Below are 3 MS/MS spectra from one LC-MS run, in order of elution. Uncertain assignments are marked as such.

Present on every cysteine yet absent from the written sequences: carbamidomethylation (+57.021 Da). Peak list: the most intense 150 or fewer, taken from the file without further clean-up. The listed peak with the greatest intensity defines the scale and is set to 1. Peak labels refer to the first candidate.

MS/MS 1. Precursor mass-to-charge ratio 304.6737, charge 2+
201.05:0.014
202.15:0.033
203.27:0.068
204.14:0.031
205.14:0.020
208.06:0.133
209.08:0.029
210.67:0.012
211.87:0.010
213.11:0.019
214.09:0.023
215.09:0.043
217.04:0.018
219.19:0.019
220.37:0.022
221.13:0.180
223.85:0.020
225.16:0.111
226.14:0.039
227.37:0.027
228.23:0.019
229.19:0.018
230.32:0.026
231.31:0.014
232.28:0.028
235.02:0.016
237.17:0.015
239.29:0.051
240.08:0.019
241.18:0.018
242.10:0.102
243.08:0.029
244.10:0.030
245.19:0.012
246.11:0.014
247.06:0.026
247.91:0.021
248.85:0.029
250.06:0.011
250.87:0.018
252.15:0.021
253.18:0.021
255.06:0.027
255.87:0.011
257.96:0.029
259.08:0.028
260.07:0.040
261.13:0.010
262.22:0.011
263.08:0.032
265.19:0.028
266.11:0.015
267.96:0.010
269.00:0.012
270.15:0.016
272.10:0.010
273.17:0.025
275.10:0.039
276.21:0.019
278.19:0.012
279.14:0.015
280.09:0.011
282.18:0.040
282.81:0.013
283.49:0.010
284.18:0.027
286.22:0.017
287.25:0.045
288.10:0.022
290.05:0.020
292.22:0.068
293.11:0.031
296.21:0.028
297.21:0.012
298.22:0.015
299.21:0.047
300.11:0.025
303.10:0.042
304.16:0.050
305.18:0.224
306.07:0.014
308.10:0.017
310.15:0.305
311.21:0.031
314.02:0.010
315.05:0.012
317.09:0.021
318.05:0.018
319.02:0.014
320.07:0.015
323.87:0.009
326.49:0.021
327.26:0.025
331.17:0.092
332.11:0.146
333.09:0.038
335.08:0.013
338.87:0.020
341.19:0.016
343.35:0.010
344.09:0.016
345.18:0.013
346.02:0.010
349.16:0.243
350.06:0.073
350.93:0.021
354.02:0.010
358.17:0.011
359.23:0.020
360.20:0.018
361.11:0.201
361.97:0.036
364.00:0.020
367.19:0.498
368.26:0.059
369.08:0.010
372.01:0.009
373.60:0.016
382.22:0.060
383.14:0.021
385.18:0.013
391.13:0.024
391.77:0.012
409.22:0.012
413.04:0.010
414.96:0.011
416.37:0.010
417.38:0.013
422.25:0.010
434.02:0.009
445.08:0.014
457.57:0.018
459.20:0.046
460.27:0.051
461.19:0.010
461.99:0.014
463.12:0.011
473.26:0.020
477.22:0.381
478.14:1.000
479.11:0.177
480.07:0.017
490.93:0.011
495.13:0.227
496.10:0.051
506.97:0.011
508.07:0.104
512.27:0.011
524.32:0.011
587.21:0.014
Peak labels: no ion series assigned
Possible identities: not identified

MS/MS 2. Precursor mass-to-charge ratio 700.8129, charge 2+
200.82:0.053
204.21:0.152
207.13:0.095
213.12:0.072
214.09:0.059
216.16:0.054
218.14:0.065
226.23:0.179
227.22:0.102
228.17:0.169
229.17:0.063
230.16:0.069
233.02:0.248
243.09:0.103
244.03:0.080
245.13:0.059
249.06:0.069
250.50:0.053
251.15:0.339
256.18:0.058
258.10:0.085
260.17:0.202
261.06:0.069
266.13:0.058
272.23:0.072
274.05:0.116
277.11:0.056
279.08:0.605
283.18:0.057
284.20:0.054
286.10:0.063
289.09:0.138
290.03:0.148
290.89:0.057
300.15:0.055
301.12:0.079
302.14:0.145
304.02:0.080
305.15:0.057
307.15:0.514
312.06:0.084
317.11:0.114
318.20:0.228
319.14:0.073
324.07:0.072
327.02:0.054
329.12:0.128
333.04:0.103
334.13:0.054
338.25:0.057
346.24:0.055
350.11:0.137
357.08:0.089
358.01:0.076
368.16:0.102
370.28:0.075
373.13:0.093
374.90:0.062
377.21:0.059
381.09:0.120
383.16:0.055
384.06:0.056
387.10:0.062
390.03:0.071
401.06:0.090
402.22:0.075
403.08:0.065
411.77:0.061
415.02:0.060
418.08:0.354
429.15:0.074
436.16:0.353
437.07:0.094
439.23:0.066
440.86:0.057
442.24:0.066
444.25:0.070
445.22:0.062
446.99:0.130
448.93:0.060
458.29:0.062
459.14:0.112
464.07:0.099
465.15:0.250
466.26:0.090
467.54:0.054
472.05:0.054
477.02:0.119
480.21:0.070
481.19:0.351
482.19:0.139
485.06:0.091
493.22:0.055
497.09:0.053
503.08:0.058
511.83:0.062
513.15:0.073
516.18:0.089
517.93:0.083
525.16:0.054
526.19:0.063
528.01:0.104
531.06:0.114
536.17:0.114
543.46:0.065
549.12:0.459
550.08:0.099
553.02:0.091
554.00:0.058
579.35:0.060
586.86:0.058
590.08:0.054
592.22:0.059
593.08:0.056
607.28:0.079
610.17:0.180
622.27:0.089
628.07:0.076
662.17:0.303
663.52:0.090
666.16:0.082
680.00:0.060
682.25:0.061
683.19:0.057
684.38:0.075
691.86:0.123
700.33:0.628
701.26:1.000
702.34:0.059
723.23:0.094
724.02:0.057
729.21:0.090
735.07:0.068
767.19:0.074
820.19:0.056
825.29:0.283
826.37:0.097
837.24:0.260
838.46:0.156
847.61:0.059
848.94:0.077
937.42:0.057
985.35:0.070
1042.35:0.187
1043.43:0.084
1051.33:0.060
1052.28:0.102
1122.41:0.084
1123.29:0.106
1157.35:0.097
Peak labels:
y2+ +CK	307.15
y3+ +E	436.16
y4+ +L	549.12
y5+ +L	662.17
y6+ +Y	825.29
y7+ +C	985.35
y8+ +G	1042.35
y9+ +D	1157.35
prec-H2O++	691.86
y3+ M+1	437.07
y4+ M+1	550.08
y6+ M+1	826.37
y8+ M+1	1043.43
Possible identities:
- VSGDGCYLLECK - 90%
Order not shown by the fragments: V1-G3, C11-K12

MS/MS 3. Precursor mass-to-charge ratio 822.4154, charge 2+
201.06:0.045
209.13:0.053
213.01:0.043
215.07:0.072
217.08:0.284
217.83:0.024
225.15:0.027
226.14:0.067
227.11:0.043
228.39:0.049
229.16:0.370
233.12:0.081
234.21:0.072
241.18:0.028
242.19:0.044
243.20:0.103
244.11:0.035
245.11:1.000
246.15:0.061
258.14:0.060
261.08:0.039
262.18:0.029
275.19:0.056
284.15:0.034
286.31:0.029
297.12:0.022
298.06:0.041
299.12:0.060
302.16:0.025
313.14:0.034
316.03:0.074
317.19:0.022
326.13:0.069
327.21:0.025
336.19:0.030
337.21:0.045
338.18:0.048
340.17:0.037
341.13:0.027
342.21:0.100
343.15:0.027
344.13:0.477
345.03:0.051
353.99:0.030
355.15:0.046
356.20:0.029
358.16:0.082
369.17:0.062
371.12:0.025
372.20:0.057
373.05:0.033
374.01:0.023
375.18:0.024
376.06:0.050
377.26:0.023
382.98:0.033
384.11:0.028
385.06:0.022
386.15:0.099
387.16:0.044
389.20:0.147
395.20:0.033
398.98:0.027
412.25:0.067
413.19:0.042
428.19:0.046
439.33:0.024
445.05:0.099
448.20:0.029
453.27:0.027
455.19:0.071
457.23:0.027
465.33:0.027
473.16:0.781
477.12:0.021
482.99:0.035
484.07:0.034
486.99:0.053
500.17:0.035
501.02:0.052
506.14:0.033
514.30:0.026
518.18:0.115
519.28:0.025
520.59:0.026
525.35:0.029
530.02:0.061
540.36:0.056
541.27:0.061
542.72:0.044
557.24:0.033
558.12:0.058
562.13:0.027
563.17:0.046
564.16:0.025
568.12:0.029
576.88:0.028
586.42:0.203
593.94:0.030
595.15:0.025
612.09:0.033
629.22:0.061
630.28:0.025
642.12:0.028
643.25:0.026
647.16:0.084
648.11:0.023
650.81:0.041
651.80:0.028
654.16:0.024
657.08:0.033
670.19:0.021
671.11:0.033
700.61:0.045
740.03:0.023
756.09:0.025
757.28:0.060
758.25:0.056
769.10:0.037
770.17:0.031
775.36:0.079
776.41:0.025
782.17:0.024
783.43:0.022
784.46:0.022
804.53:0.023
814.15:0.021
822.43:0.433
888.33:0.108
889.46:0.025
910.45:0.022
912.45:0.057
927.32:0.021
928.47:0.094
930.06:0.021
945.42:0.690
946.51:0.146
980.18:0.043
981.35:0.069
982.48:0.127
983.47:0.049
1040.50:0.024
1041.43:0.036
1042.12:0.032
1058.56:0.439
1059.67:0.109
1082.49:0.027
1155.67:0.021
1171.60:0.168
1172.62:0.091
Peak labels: no ion series assigned
Possible identities: no reliable match

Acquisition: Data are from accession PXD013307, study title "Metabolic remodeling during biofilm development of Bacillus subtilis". Origin (species): Bacillus subtilis subsp. subtilis NCIB 3610 = ATCC 6051 = DSM 10. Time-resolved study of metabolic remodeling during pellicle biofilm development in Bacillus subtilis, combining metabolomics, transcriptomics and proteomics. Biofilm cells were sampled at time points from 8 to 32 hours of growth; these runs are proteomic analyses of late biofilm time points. Conditions of this sample: strain: NCIB 3610; material: pellicle biofilm cells; time: 28 h. The digesting enzyme was trypsin. The experiment used HCD for fragmentation. MS2 resolution: low (0.5 m/z tolerance).